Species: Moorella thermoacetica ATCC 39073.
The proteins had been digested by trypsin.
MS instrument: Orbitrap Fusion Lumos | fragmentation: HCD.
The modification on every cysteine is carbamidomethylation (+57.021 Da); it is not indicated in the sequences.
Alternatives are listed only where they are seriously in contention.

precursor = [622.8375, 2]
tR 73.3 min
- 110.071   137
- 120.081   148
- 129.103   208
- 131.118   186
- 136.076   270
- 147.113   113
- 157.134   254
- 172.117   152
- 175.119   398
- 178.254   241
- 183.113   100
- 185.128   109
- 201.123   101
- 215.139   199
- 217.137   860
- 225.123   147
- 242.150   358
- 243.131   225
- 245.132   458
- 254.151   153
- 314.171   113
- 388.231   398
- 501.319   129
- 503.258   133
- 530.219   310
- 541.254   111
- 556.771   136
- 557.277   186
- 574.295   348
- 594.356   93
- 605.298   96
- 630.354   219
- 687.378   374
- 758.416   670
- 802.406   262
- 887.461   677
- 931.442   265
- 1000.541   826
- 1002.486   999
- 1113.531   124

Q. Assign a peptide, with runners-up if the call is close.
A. MIIEALADGGVR (firm, 99%)

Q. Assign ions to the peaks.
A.
* 157.13 = internal AL-CO
* 175.12 = y1
* 185.13 = internal AL
* 217.14 = a2
* 245.13 = b2
* 314.17 = internal IEA
* 388.23 = y4
* 503.26 = y5
* 574.30 = y6
* 687.38 = y7
* 758.42 = y8
* 887.46 = y9
* 1000.54 = y10

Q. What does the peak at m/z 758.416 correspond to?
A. Identity of m/z 758.416: y8 - the last 8 residues (ALADGGVR), charge 1+.

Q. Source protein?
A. Pyrroline-5-carboxylate reductase (proC, Q2RK62), residues 178 to 189; it is shared, with other genes numbering 1.